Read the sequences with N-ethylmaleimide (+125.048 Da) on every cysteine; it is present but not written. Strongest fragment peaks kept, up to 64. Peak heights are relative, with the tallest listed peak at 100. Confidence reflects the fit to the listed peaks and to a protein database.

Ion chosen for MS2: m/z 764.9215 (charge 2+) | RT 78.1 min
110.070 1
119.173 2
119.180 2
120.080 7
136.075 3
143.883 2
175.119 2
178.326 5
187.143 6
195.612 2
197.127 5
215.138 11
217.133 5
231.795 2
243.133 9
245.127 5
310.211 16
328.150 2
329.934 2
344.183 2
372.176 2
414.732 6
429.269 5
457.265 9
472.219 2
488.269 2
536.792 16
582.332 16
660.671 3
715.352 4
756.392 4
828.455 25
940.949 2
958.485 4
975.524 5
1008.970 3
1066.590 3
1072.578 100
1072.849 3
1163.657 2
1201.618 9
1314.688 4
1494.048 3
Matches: {"LTLEPFPSQLVER": "high, 99%"}
Share of listed intensity explained: 76% | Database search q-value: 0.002 | Neutral mass: 1527.828 Da
Explained peaks:
110.070 1 unassigned
119.173 2 unassigned
119.180 2 unassigned
120.080 7 imm(F)
136.075 3 unassigned
143.883 2 unassigned
175.119 2 y(1)
178.326 5 unassigned
187.143 6 a(2)
195.612 2 unassigned
197.127 5 b(2)-18
215.138 11 b(2)
217.133 5 internal PF-28
231.795 2 unassigned
243.133 9 internal LE
245.127 5 internal PF
310.211 16 b(3)-18
328.150 2 unassigned
329.934 2 unassigned
344.183 2 internal TLE
372.176 2 unassigned
414.732 6 y(7)^2
429.269 5 a(4)
457.265 9 b(4)
472.219 2 unassigned
488.269 2 y(8)^2
536.792 16 y(9)^2
582.332 16 unassigned
660.671 3 unassigned
715.352 4 unassigned
756.392 4 unassigned
828.455 25 y(7)
940.949 2 unassigned
958.485 4 unassigned
975.524 5 y(8)
1008.970 3 unassigned
1066.590 3 unassigned
1072.578 100 y(9)
1072.849 3 unassigned
1163.657 2 unassigned
1201.618 9 y(10)
1314.688 4 unassigned
1494.048 3 unassigned

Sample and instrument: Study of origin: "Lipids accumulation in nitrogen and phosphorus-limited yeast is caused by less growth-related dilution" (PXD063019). Species listed for the study: Yarrowia lipolytica and Rhodotorula toruloides. Sample details: strain: IFO0880; material: cells; method: label-free data-dependent acquisition, Orbitrap Fusion Lumos. Digested with trypsin. The experiment used HCD for fragmentation.